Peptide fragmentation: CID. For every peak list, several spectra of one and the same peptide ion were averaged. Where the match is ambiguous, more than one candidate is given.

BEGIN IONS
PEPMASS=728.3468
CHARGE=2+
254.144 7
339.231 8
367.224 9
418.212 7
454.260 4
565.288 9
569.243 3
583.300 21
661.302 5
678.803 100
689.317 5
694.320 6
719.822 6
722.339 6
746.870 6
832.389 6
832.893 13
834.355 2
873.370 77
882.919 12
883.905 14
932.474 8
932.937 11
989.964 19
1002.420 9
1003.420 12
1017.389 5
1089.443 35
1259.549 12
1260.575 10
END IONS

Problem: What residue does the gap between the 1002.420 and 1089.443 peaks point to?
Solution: The residue mass of serine (S) is 87.032, which matches the gap of 87.023.

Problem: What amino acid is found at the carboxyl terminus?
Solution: It is arginine (R).

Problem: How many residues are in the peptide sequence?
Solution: It has 13 residues.

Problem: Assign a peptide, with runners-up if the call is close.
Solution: VPGLSEPDENGWR - 0.99

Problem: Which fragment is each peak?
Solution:
mz,ion
418.212,y3
661.302,y5
873.370,y7
1002.420,y8
1089.443,y9
1259.549,y11
678.803,y12++
254.144,b3
367.224,b4
454.260,b5
583.300,b6
565.288,b6-H2O
339.231,a4
719.822,precursor-NH3++

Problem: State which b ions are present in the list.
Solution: b3, b4, b5 and b6.